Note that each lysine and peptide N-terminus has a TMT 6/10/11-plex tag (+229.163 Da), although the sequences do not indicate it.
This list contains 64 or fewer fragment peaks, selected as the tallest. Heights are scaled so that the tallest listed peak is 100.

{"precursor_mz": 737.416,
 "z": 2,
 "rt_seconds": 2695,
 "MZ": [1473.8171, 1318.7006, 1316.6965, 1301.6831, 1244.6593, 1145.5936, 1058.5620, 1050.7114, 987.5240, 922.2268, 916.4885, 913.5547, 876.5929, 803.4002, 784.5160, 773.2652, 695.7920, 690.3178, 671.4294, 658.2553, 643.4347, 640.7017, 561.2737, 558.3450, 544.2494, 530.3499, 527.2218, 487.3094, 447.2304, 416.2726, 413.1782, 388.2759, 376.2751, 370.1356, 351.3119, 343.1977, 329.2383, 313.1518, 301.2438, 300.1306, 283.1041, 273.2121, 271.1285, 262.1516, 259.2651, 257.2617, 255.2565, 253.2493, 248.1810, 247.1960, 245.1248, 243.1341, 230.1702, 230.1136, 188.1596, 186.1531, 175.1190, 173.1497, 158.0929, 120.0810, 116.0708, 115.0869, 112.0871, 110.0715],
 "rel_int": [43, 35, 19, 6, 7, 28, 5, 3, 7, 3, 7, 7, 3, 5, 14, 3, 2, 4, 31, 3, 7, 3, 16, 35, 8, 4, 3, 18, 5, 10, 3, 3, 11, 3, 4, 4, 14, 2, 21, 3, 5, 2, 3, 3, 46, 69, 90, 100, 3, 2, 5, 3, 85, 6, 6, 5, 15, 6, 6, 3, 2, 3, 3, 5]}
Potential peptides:
1. VSAALLENGQSR (confidence 99%)
PTMs: only the fixed ones
Theoretical neutral mass: 1472.8150 Da
Cleavages seen: 10 of 11
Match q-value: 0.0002
Source protein: arginase (KIW84_076429, A0A9D4VY69)
Location: 20-31
Neutral mass: 1472.817 Da
Order taken from the database: G9-Q10
Peak identities:
mz,ion
175.1190,y1
262.1516,y2
447.2304,y4
561.2737,y5
690.3178,y6
803.4002,y7
916.4885,y8
987.5240,y9
1058.5620,y10
1145.5936,y11
329.2383,b1
416.2726,b2
487.3094,b3
558.3450,b4
671.4294,b5
784.5160,b6
913.5547,b7
158.0929,y1-17
245.1248,y2-17
544.2494,y5-17
301.2438,a1
388.2759,a2
530.3499,a4
643.4347,a5
1473.8171,precursor
230.1136,internal-SAA
300.1306,internal-NGQ
343.1977,internal-SAAL
112.0871,imm(R-17)
230.1702,intact tag

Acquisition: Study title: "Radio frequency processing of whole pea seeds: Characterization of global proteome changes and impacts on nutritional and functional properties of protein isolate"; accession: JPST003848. The sample was taken from Lathyrus oleraceus subsp. oleraceus. Sample conditions: material: seed protein isolate. The proteins were cleaved with trypsin. Run on Q Exactive.